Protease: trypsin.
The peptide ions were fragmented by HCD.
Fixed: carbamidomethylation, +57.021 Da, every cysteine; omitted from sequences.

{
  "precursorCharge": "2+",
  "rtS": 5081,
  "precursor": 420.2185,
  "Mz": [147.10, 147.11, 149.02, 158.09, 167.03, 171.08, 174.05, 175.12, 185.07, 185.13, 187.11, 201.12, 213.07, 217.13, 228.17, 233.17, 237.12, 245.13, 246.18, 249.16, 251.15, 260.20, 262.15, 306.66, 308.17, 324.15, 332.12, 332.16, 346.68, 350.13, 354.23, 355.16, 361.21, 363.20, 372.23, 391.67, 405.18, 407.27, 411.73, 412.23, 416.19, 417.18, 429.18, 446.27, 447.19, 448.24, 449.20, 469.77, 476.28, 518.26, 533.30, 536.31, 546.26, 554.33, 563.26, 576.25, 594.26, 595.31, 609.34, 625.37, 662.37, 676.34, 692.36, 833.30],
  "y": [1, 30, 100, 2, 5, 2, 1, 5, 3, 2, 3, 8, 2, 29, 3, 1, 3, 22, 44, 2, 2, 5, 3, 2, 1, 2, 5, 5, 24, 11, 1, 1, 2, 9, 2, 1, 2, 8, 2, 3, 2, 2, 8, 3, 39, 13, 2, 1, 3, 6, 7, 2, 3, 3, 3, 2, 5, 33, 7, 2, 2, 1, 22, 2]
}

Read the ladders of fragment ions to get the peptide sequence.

Neutral mass 838.422 Da (precursor m/z 420.2185, 2+).

Take water plus a proton (19.018) as the start and read the y series from the C-terminus:
y1 147.11: +128.09 = K
y2 246.18: +99.07 = V
y3 361.21: +115.03 = D
y4 448.24: +87.03 = S
y5 595.31: +147.07 = F
y6 692.36: +97.05 = P
Intact peptide (MH+) less the final y ion: 147.07 = F

In the b series, reading runs from the N-terminus and begins at a proton (1.007):
b2 245.13: +244.12 = perhaps F + P, or L/I + M (order unknown)
b ion 594.26: +349.13 = perhaps W + Y (order unknown)
The whole peptide (MH+ - H2O) lies 227.16 above the last b ion, matching perhaps K + V (order unknown)

We match the spectrum to FPFSDVK, calculated mass 838.423 Da.

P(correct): 99%
Fragment ions: y1 +K at 147.11; y2 +V at 246.18; y3 +D at 361.21; y4 +S at 448.24; y5 +F at 595.31; y6 +P at 692.36; y6++ at 346.68; b2 +FP at 245.13; b5 +FSD at 594.26; y2-H2O at 228.17; b5-H2O at 576.25; a2 at 217.13; internal FSD-H2O at 332.12; internal PFS at 332.16; internal FSD at 350.13; internal PFSD at 447.19; internal PFSDV at 546.26